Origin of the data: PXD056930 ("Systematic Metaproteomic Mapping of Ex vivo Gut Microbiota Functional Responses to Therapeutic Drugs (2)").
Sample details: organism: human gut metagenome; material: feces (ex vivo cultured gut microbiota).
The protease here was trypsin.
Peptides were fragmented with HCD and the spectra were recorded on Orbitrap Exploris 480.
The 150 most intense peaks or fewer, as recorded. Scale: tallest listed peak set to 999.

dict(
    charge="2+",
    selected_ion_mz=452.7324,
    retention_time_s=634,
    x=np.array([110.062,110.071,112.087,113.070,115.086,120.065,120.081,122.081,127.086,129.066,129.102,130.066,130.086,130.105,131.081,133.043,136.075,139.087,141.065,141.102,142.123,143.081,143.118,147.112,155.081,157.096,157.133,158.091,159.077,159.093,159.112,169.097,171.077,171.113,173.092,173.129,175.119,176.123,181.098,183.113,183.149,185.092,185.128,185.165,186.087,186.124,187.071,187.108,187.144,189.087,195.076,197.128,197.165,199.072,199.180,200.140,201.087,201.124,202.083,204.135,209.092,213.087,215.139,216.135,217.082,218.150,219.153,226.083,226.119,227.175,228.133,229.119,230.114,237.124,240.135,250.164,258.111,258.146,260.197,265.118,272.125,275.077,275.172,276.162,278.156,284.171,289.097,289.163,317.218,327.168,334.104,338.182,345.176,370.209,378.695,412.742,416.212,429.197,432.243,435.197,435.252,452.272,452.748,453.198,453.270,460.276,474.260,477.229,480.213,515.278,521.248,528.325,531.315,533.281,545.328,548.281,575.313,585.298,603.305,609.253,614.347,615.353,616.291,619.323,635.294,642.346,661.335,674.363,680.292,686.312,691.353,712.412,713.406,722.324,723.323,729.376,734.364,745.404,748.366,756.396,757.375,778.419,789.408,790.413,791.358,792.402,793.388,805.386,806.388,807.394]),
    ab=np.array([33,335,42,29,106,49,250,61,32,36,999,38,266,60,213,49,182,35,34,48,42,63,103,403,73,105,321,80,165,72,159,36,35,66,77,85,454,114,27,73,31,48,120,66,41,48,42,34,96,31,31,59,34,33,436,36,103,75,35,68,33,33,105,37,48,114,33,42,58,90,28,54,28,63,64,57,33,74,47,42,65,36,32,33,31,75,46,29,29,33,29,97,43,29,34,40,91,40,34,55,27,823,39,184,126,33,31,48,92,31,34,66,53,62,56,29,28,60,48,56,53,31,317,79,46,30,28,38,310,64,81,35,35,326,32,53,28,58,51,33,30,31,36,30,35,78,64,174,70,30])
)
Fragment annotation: 147.11 = y1 +K, 275.17 = y2 +Q, 435.20 = y3 +C[+57.0215], 548.28 = y4 +L, 619.32 = y5 +A, 748.37 = y6 +E, 805.39 = y7 +G, 157.10 = b2 +VG, 130.09 = y1-NH3, 139.09 = b2-H2O, 129.10 = a2, 258.15 = a3, 133.04 = immonium C(cam), 130.11 = a2 iso1, 806.39 = y7 iso1, 807.39 = y7 iso2
Rank 1: VGEALC[+57.0215]QK
ID confidence: near certain
PTMs: carbamidomethylation on C6
Formula: C37H65N11O13S
Matched intensity: 19%
Bond coverage: 7 of 7
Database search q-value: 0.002